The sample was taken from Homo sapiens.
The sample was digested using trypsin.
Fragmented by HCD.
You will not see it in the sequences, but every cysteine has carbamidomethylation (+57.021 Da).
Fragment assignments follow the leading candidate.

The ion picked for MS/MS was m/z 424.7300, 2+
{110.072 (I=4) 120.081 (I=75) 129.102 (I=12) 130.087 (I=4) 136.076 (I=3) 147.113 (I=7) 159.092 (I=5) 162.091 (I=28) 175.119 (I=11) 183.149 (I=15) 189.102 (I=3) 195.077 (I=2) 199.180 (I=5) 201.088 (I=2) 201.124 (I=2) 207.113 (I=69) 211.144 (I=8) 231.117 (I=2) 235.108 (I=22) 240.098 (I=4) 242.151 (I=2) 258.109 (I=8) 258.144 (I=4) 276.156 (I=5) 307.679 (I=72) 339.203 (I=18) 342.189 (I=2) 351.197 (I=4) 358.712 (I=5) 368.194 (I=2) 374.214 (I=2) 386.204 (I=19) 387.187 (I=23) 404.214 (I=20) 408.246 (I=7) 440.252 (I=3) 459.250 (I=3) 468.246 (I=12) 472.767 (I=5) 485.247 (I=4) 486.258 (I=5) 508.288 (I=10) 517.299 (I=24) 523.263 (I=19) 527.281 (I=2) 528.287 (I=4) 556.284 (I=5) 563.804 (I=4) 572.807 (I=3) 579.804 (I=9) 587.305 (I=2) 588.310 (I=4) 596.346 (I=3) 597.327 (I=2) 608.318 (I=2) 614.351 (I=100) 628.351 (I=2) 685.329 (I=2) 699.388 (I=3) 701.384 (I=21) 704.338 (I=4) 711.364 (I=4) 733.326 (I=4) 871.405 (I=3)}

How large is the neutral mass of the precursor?
847.445 Da, where the mass equals 2 times (m/z − 1.00728).

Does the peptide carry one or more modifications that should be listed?
No, none.

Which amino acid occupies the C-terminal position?
Lysine, i.e. K.

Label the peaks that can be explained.
y1 +K 147.113 | y2 +E 276.156 | y3 +Q 404.214 | y4 +I 517.299 | y5 +P 614.351 | y5++ 307.679 | y6 +S 701.384 | y6++ 351.197 | b2 +FS 235.108 | y1-H2O 129.102 | y1-NH3 130.087 | y2-H2O 258.144 | y3-H2O 386.204 | y3-NH3 387.187 | y5-H2O 596.346 | y5-NH3 597.327 | y6-H2O++ 342.189 | a2 207.113 | PI-CO internal 183.149 | PI internal 211.144 | QE-H2O internal 240.098 | IQ internal 242.151 | QE internal 258.109 | PIQ internal 339.203 | PIQE internal 468.246 | imm(F) 120.081

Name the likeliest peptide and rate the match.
{"FSPIQEK": 0.99}

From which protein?
Mitotic checkpoint serine/threonine-protein kinase BUB1 (BUB1, O43683), residues 654 to 660.

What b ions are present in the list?
b2.

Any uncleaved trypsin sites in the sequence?
No site was missed.

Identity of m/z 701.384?
m/z 701.384 is y6: the last 6 residues (SPIQEK), charge 1+.